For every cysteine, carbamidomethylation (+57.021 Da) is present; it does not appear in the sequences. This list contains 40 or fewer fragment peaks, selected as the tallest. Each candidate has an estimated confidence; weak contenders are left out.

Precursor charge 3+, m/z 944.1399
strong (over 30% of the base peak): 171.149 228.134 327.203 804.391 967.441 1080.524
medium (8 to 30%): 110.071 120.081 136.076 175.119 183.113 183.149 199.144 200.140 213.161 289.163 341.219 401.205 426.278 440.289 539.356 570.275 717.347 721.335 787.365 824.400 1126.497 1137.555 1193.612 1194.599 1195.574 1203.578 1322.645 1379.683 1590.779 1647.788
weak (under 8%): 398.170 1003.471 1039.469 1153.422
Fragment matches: 175.119 y(1) +R; 289.163 y(2) +N; 570.275 y(5) +GSH; 717.347 y(6) +F; 967.441 y(8) +YS; 1080.524 y(9) +I; 1193.612 y(10) +I; 1322.645 y(11) +E; 1379.683 y(12) +G; 1590.779 y(14) +PN; 1647.788 y(15) +G; 824.400 y(15)^2; 199.144 b(2) +VV; 327.203 b(3) +Q; 426.278 b(4) +V; 539.356 b(5) +L; 787.365 y(14)-17^2; 171.149 a(2); 200.140 int(VQ-28); 213.161 int(VL); 228.134 int(VQ); 341.219 int(QVL); 398.170 int(YSF); 401.205 int(LATD); 440.289 int(VQVL); 110.071 imm(H); 120.081 imm(F); 136.076 imm(Y)
What it could be: {"VVQVLATDLDEGPNGEIIYSFGSHNR": "99%"}
Modified residues: none
Formula: C124H192N34O42
Intensity explained: 78%
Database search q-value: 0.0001
Source protein: Protocadherin gamma-C3 (PCDHGC3, Q9UN70)
Location: 263-288
Taxon: Homo sapiens

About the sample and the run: Organism: Homo sapiens. Sample conditions: material: urine; method: Orbitrap Exploris 480, FAIMS 3 compensation voltages, 180 min gradient. Enzyme: trypsin. MS/MS fragmentation: HCD.